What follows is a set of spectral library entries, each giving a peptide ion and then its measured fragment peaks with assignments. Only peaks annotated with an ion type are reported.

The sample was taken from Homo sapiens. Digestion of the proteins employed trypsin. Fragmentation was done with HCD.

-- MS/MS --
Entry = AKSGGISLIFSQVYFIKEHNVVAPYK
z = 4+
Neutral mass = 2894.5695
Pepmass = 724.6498
       M/Z   Relative assignment
  120.0811        678      Imm-F
  129.1024        804     y1-H2O
  136.0757        185      Imm-Y
  147.1126        154         y1
  200.1395        229         b2
  201.1235        105 internal-IS
  216.0974        165 internal-SQ
  261.1596         54 internal-IF
  287.1705        228         b3
  310.1758        132         y2
  311.1392         99 internal-YF
  315.1663        181 internal-SQV
  384.1880         98     b5-NH3
  407.2292        772         y3
  414.2504         55     b9(2+)
  478.2669        422         y4
  497.2729         99     b6-NH3
  514.2975        182         b6
  577.3386        189         y5
  583.3188         98     b7-H2O
  592.8271         97    y10(2+)
  601.3315        217         b7
  649.3676        190    y11(2+)
  690.3663        117    y17(3+)
  696.4052        160     b8-H2O
  714.4146        750         b8
  722.9012        287    y12(2+)
  790.4402        125         y7
  804.4312        860    y13(2+)
  804.9349       1000 y13(2+) isotope
  809.4871        105     b9-H2O
  827.4973        565         b9
  853.9658        458    y14(2+)
  909.4871        101 y15-NH3(2+)
  909.9888        199 y15-NH3(2+) isotope
  918.0001        130    y15(2+)
  918.5013        277 y15(2+) isotope
  927.5146        158         y8
  961.5125        573    y16(2+)
  974.5706        126        b10
 1026.5398        107 y17-NH3(2+)
 1027.0406        157 y17-NH3(2+) isotope
 1035.0479        521    y17(2+)
 1035.5493        786 y17(2+) isotope
 1056.5554        172         y9
 1091.5927        138    y18(2+)
 1184.6447        156        y10
 1189.6494        175        b12
 1191.6459        178    y20(2+)
P(correct): 0.99

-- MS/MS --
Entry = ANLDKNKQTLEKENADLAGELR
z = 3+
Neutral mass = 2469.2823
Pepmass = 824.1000
       M/Z   Relative assignment
  175.1189        365         y1
  186.0875        819         b2
  240.1342        329 internal-EK-H2O
  243.1467        284 internal-KN
  258.1461        125 internal-EK
  288.2031        755         y2
  299.1721        174         b3
  414.1964        216         b4
  474.2661        322         y4
  545.3074        442         y5
  608.3217        236    y11(2+)
  656.3334        156         b6
  658.3905        822         y6
  692.3873        236    b12(2+)
  729.3826        124    y13(2+)
  747.9020        138 b13-H2O(2+)
  756.9064        211    b13(2+)
  762.4071        148    y20(3+)
  773.4156        621         y7
  784.4286        172         b7
  818.0992        143 precursor-H2O(3+)
  818.4286        332 precursor-NH3(3+)
  844.4541        579         y8
  912.4893        137         b8
  958.5003        924         y9
  965.0143        168    y17(2+)
 1029.0588        178    y18(2+)
 1069.5327        176    y10-H2O
 1086.5713        232    y19(2+)
 1087.5433       1000        y10
 1215.6343        428        y11
 1255.6661        156        b11
 1344.6913        285        y12
P(correct): 0.99

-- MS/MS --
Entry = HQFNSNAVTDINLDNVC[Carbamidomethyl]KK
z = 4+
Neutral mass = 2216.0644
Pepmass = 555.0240
       M/Z   Relative assignment
  266.1242        239         b2
  307.6357         55     b5(2+)
  330.1667        194 internal-TDI
  400.1779        317     b7(2+)
  435.2400         79         y3
  495.7549        146     y8(2+)
  527.2375        310         b4
  552.2953        326     y9(2+)
  596.2546        127     b5-H2O
  609.8098        230    y10(2+)
  614.2666        163         b5
  648.3491         66         y5
  651.8211         79 y11-NH3(2+)
  660.3351       1000    y11(2+)
  709.8665        291    y12(2+)
  728.3060        244         b6
  745.3841        292    y13(2+)
  763.3724        254         y6
  799.3425        344         b7
  876.4612        184         y7
  990.5038        351         y8
P(correct): 0.99